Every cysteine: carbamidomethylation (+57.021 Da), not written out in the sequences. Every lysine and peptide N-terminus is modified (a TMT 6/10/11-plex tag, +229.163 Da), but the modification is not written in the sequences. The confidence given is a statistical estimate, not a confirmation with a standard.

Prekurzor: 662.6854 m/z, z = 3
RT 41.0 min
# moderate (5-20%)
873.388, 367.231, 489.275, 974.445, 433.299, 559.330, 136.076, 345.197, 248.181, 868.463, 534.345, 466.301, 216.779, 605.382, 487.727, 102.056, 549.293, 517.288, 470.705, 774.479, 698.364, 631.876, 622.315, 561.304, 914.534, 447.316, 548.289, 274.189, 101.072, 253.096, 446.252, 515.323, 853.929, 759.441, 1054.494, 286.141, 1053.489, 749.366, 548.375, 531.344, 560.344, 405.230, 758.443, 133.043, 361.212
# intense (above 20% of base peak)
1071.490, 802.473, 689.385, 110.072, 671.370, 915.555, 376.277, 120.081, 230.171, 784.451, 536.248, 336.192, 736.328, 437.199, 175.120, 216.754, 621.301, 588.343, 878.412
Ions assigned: 175.120 [y1], 405.230 [y3], 621.301 [y5], 736.328 [y6], 873.388 [y7], 437.199 [y7++], 974.445 [y8], 487.727 [y8++], 1071.490 [y9], 536.248 [y9++], 361.212 [b1], 489.275 [b2], 588.343 [b3], 689.385 [b4], 802.473 [b5], 915.555 [b6], 1053.489 [y9-H2O], 671.370 [b4-H2O], 784.451 [b5-H2O], 560.344 [a3], 774.479 [a5], 253.096 [internal HD], 101.072 [Q immonium], 102.056 [E immonium], 110.072 [H immonium], 230.171 [whole tag], 1054.494 [y9-H2O iso1]
Candidate sequences:
* MQVTLIPTHDSEVMR (prob. 0.99)
Molecular formula: C82[13C]4H145N22[15N]O26S2; Calculated mass: 1985.0277 Da; Intensity explained: 61%; Bond coverage: 12 of 14; Protein match: Microtubule-associated protein 1B (Map1b, P15205); Location: 2409-2423; Taxon: Rattus norvegicus; Specificity: one end was not made by the enzyme; Order not fixed by the main ion series: S11-E12, V13-M14

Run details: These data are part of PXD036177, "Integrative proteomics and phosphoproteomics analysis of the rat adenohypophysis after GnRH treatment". organism=Rattus norvegicus. Proteins were cut into peptides with trypsin. How were the spectra acquired? On Q Exactive HF, using HCD.